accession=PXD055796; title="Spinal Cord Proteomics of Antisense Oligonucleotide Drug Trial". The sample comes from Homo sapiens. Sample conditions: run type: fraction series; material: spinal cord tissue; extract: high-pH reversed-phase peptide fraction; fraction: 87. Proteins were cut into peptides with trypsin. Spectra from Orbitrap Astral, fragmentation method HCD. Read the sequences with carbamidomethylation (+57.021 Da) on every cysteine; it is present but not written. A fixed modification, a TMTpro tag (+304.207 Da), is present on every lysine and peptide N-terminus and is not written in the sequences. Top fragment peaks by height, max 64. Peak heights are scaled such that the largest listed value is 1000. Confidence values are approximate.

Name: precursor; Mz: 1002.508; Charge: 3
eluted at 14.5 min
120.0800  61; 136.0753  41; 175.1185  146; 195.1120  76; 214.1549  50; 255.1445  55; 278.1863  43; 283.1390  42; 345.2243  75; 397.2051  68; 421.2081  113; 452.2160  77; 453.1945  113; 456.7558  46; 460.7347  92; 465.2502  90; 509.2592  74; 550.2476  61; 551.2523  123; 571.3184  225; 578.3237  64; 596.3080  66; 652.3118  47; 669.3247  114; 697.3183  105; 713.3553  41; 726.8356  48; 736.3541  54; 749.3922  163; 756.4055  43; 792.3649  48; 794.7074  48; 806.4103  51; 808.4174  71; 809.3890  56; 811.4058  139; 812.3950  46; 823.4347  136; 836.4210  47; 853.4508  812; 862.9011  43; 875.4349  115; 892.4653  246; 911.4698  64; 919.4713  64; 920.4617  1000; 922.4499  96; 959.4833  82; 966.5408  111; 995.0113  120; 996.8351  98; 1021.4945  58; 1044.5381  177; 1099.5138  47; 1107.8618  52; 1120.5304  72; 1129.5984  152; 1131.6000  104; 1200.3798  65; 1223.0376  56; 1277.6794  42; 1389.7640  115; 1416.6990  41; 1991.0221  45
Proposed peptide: CLGNGNPPPEEFLFYLPGQPEGIR (0.99)
Calculated monoisotopic mass: 3004.5078 Da | Intensity explained: 61% | Bonds covered: 14 of 23 | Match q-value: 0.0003 | From protein: CD166 antigen (ALCAM, Q13740) | Neutral mass: 3004.502 Da
Assignments:
120.0800  61 = F immonium; 136.0753  41 = Y immonium; 175.1185  146 = y1; 195.1120  76 = int. PP; 214.1549  50 = ?; 255.1445  55 = ?; 278.1863  43 = ?; 283.1390  42 = int. PGQ; 345.2243  75 = y3; 397.2051  68 = int. PEGI; 421.2081  113 = int. PPPE; 452.2160  77 = ?; 453.1945  113 = int. PPEE; 456.7558  46 = ?; 460.7347  92 = ?; 465.2502  90 = b1; 509.2592  74 = ?; 550.2476  61 = int. PPPEE; 551.2523  123 = ?; 571.3184  225 = y5; 578.3237  64 = b2; 596.3080  66 = ?; 652.3118  47 = ?; 669.3247  114 = ?; 697.3183  105 = int. PPPEEF; 713.3553  41 = ?; 726.8356  48 = ?; 736.3541  54 = ?; 749.3922  163 = b4; 756.4055  43 = y7; 792.3649  48 = ?; 794.7074  48 = ?; 806.4103  51 = b5; 808.4174  71 = ?; 809.3890  56 = ?; 811.4058  139 = ?; 812.3950  46 = ?; 823.4347  136 = ?; 836.4210  47 = y8-NH3; 853.4508  812 = y8; 862.9011  43 = ?; 875.4349  115 = ?; 892.4653  246 = a6; 911.4698  64 = ?; 919.4713  64 = ?; 920.4617  1000 = b6; 922.4499  96 = ?; 959.4833  82 = ?; 966.5408  111 = y9; 995.0113  120 = y17++; 996.8351  98 = precursor-NH3+++; 1021.4945  58 = ?; 1044.5381  177 = ?; 1099.5138  47 = ?; 1107.8618  52 = ?; 1120.5304  72 = ?; 1129.5984  152 = y10; 1131.6000  104 = ?; 1200.3798  65 = ?; 1223.0376  56 = ?; 1277.6794  42 = ?; 1389.7640  115 = y12; 1416.6990  41 = ?; 1991.0221  45 = ?